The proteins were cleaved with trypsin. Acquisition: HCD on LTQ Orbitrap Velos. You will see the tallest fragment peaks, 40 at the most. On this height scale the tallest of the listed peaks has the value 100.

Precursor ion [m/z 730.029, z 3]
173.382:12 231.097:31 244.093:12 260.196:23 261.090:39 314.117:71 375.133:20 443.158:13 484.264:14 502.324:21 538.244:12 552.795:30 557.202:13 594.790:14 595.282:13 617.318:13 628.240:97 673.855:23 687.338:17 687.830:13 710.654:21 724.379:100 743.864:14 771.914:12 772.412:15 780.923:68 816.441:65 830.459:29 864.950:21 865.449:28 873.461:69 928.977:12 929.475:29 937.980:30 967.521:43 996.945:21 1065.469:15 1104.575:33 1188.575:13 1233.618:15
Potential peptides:
  (pyro)-QAMENALTIEHHVNDELLK | high, 99%
PTMs: cyclisation to pyroglutamate on the N-terminus | Theoretical neutral mass: 2187.0630 Da | Matched intensity: 83% | Backbone bonds with an ion: 12 of 18 | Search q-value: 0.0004 | Measured neutral mass: 2187.065 Da | Residues the ladder does not order: Q1-M3, V13-D15, E16-L17, L18-K19
Peaks accounted for: 244.093 -> internal-EN, 260.196 -> y2, 261.090 -> internal-ME, 314.117 -> b3, 375.133 -> internal-MEN, 443.158 -> b4, 484.264 -> y8++, 502.324 -> y4, 552.795 -> y9++, 557.202 -> b5, 617.318 -> y10++, 628.240 -> b6, 673.855 -> y11++, 724.379 -> y12++, 771.914 -> y13-H2O++, 772.412 -> y13-NH3++, 780.923 -> y13++, 816.441 -> y14++, 830.459 -> y7, 864.950 -> y15-NH3++, 865.449 -> y15-NH3++ 13C, 873.461 -> y15++, 928.977 -> y16-H2O++, 929.475 -> y16-NH3++, 937.980 -> y16++, 967.521 -> y8, 1104.575 -> y9, 1233.618 -> y10